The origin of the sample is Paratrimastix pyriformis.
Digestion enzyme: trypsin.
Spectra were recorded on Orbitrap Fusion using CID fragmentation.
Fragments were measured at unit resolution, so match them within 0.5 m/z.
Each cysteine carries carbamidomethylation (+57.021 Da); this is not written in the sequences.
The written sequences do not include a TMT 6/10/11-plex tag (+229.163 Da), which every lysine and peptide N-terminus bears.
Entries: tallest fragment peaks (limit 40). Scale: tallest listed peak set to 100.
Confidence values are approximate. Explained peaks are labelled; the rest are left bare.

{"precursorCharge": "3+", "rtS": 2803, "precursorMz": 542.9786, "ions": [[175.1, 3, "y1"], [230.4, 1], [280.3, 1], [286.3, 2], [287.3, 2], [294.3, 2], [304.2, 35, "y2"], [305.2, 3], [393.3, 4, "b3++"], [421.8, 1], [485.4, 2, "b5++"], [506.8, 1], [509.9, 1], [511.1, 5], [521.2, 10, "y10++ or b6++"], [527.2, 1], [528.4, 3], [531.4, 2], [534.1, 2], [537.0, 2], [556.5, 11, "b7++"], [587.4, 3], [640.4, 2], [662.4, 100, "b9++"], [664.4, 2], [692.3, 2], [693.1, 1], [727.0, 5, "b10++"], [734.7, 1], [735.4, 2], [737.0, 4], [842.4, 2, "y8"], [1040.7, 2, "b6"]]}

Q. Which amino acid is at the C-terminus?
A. Residue: arginine (R).

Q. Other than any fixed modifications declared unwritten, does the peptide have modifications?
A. No, none.

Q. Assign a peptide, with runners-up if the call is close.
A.
- KPTPSAAPDER [0.99]

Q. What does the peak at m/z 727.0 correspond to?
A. That peak, m/z 727.0, is b10++: the first 10 residues (KPTPSAAPDE), charge 2+.

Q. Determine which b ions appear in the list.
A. b3, b5, b6, b7, b9 and b10.

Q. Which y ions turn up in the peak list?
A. y1, y2 and y8.

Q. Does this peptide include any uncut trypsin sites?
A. It has none.